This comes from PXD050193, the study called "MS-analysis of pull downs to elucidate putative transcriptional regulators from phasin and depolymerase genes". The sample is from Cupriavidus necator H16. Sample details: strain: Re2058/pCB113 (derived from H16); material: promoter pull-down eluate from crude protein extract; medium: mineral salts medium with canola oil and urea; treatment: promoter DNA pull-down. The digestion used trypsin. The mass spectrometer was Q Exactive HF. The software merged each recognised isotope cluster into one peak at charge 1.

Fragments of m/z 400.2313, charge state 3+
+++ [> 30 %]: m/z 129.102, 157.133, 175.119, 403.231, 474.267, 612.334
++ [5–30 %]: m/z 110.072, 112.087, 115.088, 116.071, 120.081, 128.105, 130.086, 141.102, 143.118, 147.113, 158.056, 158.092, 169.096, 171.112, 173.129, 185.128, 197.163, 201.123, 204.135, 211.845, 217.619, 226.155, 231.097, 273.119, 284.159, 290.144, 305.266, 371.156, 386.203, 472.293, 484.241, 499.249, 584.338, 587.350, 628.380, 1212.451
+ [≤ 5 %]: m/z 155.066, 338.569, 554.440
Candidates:
1. KPTGDILAIDR, 99%
Modified residues: none
Formula: C52H91N15O17
Bonds covered: 7 of 10
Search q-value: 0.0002
Protein: Fructose-bisphosphate aldolase, plasmid (cbbAP, Q59101)
Taxon: Cupriavidus necator
Residues the ladder does not order: K1-P2, T3-D5
Fragment ions: 112.087 (Imm-R-NH3); 157.133 (LA-CO internal); 158.092 (y1-NH3); 175.119 (y1); 185.128 (LA internal); 226.155 (b2); 273.119 (y2-NH3); 290.144 (y2); 371.156 (PTGD internal); 386.203 (y3-NH3); 403.231 (y3); 474.267 (y4); 484.241 (PTGDI internal); 499.249 (b5); 584.338 (a6); 587.350 (y5); 612.334 (b6)